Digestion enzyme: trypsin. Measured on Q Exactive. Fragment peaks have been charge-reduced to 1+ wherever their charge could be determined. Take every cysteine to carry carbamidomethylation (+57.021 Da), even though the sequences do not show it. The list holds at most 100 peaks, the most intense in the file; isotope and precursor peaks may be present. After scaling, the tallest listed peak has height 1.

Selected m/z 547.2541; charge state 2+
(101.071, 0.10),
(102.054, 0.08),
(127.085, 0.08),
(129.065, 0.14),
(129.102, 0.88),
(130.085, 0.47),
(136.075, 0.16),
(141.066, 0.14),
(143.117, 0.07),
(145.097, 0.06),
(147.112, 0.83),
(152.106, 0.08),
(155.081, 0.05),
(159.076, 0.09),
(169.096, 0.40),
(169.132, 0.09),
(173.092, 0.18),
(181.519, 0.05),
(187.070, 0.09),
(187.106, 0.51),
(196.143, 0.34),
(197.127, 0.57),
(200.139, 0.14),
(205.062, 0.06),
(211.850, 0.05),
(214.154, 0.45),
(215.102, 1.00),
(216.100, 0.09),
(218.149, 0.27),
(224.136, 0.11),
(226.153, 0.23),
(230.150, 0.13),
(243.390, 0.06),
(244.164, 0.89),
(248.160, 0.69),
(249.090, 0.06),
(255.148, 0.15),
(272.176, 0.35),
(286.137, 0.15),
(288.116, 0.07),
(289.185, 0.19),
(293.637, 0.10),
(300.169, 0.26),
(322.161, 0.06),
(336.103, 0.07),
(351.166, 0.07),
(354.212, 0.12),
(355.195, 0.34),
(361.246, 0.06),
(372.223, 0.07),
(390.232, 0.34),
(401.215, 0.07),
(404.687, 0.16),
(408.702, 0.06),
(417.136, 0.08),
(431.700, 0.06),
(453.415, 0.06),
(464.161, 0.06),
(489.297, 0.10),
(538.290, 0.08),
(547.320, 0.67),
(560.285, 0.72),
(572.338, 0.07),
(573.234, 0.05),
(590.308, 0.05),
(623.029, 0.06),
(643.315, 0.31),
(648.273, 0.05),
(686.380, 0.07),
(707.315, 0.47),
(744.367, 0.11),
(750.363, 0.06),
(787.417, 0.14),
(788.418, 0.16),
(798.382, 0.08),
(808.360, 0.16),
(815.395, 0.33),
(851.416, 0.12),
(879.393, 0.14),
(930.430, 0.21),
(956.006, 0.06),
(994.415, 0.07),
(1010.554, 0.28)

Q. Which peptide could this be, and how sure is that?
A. VDATM(+15.99)GMQPK
Estimated confidence: secure, 98%
Could also be: none in contention

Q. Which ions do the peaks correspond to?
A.
101.071 immonium Q
129.102 y1-18
130.085 y1-17
147.112 y1
187.106 a2
215.102 b2
226.153 y2-18
244.164 y2
286.137 b3
288.116 DAT internal
336.103 M(+15.99)GM internal
354.212 y3-18
355.195 y3-17
372.223 y3
404.687 y7^2
431.700 y8-17^2
464.161 M(+15.99)GMQ internal
560.285 y5
573.234 b6-18
643.315 y6-64
707.315 y6
744.367 y7-64
808.360 y7
879.393 y8
930.430 y9-64
994.415 y9

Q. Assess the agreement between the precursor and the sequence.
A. The calculated m/z comes out at 547.2545, for an error of -0.7 ppm.

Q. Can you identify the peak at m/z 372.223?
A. For m/z 372.223, the assignment is y3: the last 3 residues (QPK), charge 1+.

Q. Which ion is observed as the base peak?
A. It is b2 at m/z 215.102: the first 2 residues (VD), charge 1+.

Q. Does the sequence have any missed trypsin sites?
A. No.